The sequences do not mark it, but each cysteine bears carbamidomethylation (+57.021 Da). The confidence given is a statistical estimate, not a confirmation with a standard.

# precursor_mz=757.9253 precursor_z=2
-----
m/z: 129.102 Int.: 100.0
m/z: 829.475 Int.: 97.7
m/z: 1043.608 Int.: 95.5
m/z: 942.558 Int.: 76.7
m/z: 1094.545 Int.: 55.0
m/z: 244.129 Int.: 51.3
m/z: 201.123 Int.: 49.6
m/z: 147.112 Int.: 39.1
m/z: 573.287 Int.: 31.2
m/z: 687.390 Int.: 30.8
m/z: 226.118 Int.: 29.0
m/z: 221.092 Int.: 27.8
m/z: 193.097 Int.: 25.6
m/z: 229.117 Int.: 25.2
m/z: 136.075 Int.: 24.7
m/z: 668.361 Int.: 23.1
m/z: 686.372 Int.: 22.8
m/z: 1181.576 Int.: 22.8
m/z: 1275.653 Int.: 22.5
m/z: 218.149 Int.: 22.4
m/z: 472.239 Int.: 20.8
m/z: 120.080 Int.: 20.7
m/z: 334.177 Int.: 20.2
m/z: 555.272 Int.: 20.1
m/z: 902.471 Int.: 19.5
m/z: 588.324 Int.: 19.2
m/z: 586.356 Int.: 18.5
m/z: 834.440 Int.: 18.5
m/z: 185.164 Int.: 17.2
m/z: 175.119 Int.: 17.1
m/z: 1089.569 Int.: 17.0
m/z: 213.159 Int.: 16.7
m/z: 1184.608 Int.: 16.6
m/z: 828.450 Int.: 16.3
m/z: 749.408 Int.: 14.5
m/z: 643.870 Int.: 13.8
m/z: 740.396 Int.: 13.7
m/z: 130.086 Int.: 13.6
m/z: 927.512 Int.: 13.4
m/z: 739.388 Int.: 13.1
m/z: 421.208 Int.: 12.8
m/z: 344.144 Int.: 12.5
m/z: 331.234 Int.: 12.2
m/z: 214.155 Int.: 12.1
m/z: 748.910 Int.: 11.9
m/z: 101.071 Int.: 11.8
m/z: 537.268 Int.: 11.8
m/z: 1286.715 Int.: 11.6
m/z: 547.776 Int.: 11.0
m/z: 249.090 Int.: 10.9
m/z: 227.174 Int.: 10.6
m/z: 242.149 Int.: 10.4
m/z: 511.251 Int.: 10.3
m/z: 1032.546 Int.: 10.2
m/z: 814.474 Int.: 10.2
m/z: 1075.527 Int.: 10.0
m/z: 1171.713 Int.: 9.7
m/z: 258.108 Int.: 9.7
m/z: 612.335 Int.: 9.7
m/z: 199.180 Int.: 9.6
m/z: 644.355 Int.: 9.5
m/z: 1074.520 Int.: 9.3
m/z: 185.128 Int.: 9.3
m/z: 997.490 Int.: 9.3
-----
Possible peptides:
- DLDKTIAAVQELAK	99%
Mods: none | Calculated mass: 1513.8352 Da | Precursor error: +0.6 ppm | Explained intensity: 61% | Cleavages seen: 10 of 13
Annotated peaks:
-----
m/z: 129.102 Int.: 100.0 y1-H2O
m/z: 829.475 Int.: 97.7 y8
m/z: 1043.608 Int.: 95.5 y10
m/z: 942.558 Int.: 76.7 y9
m/z: 1094.545 Int.: 55.0 n/a
m/z: 244.129 Int.: 51.3 internal DK
m/z: 201.123 Int.: 49.6 a2
m/z: 147.112 Int.: 39.1 y1
m/z: 573.287 Int.: 31.2 b5
m/z: 687.390 Int.: 30.8 n/a
m/z: 226.118 Int.: 29.0 n/a
m/z: 221.092 Int.: 27.8 n/a
m/z: 193.097 Int.: 25.6 n/a
m/z: 229.117 Int.: 25.2 b2
m/z: 136.075 Int.: 24.7 n/a
m/z: 668.361 Int.: 23.1 b6-H2O
m/z: 686.372 Int.: 22.8 b6
m/z: 1181.576 Int.: 22.8 n/a
m/z: 1275.653 Int.: 22.5 n/a
m/z: 218.149 Int.: 22.4 y2
m/z: 472.239 Int.: 20.8 b4
m/z: 120.080 Int.: 20.7 n/a
m/z: 334.177 Int.: 20.2 n/a
m/z: 555.272 Int.: 20.1 b5-H2O
m/z: 902.471 Int.: 19.5 n/a
m/z: 588.324 Int.: 19.2 n/a
m/z: 586.356 Int.: 18.5 y11²⁺
m/z: 834.440 Int.: 18.5 n/a
m/z: 185.164 Int.: 17.2 n/a
m/z: 175.119 Int.: 17.1 n/a
m/z: 1089.569 Int.: 17.0 n/a
m/z: 213.159 Int.: 16.7 n/a
m/z: 1184.608 Int.: 16.6 b11
m/z: 828.450 Int.: 16.3 b8
m/z: 749.408 Int.: 14.5 parent-NH3²⁺
m/z: 643.870 Int.: 13.8 y12²⁺
m/z: 740.396 Int.: 13.7 n/a
m/z: 130.086 Int.: 13.6 y1-NH3
m/z: 927.512 Int.: 13.4 b9
m/z: 739.388 Int.: 13.1 b7-H2O
m/z: 421.208 Int.: 12.8 n/a
m/z: 344.144 Int.: 12.5 b3
m/z: 331.234 Int.: 12.2 y3
m/z: 214.155 Int.: 12.1 n/a
m/z: 748.910 Int.: 11.9 parent-H2O²⁺
m/z: 101.071 Int.: 11.8 imm(Q)
m/z: 537.268 Int.: 11.8 n/a
m/z: 1286.715 Int.: 11.6 y12
m/z: 547.776 Int.: 11.0 n/a
m/z: 249.090 Int.: 10.9 n/a
m/z: 227.174 Int.: 10.6 n/a
m/z: 242.149 Int.: 10.4 internal AAV
m/z: 511.251 Int.: 10.3 n/a
m/z: 1032.546 Int.: 10.2 n/a
m/z: 814.474 Int.: 10.2 n/a
m/z: 1075.527 Int.: 10.0 n/a
m/z: 1171.713 Int.: 9.7 y11
m/z: 258.108 Int.: 9.7 internal QE
m/z: 612.335 Int.: 9.7 n/a
m/z: 199.180 Int.: 9.6 n/a
m/z: 644.355 Int.: 9.5 n/a
m/z: 1074.520 Int.: 9.3 n/a
m/z: 185.128 Int.: 9.3 internal IA
m/z: 997.490 Int.: 9.3 n/a
-----

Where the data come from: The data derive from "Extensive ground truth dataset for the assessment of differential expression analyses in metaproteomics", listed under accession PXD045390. Peptides were produced with trypsin as the protease. Note that the data were acquired on Orbitrap Exploris 480 with HCD fragmentation.